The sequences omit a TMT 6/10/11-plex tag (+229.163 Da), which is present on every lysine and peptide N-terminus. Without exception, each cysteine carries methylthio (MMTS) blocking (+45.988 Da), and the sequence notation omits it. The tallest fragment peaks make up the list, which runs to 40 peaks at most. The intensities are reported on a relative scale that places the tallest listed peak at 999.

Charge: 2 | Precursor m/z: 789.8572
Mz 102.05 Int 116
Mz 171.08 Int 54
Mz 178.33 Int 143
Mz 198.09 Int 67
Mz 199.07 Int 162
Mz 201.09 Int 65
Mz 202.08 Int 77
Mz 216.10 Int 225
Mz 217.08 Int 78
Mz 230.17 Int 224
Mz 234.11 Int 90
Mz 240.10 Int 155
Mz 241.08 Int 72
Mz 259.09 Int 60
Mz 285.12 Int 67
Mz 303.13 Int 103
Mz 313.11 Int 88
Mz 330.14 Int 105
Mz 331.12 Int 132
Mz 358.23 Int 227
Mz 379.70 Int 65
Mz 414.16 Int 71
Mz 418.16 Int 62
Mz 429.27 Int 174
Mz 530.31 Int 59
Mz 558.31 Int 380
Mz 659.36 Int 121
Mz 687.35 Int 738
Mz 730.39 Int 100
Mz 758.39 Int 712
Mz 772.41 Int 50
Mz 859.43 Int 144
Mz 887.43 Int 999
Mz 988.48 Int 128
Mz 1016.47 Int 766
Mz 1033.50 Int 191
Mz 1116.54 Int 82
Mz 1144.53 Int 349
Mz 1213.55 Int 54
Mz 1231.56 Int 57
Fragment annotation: y2 +TN at 234.11 | b1 +Q at 358.23 | b2 +A at 429.27 | b3 +E at 558.31 | b4 +E at 687.35 | b5 +A at 758.39 | b6 +E at 887.43 | b7 +E at 1016.47 | b8 +Q at 1144.53 | b9 +S at 1231.56 | y2-H2O at 216.10 | y2-NH3 at 217.08 | y3-H2O at 330.14 | y3-NH3 at 331.12 | y4-NH3 at 418.16 | b9-H2O at 1213.55 | a3 at 530.31 | a4 at 659.36 | a5 at 730.39 | a6 at 859.43 | a7 at 988.48 | a8 at 1116.54 | AE internal at 201.09 | SN internal at 202.08 | EE-H2O internal at 241.08 | EE internal at 259.09 | SNT-H2O internal at 285.12 | SNT internal at 303.13 | Imm-E at 102.05 | cleaved tag at 230.17
Likeliest peptide: QAEEAEEQSNTN
P(correct): 0.99
Other possibilities: none in contention
Formula: C59[13C]4H100N17[15N]O29 | Calculated mass: 1577.7008 Da | Precursor mass error: -0.6 ppm | Explained intensity: 86% | Cleavages seen: 10 of 11 | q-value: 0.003 | Protein's organism: Mus musculus | Observed mass: 1577.700 Da

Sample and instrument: Sample origin: Mus musculus. Experimental condition: strain: C57BL/6J; material: quadriceps muscle; extract: TiO2 phosphopeptide enrichment (acetyl-lysine flow-through); sex: male; mixed groups: young, aged, aged + Corylin, pooled reference. Protease used: trypsin. The instrument in this experiment was Orbitrap Fusion Lumos.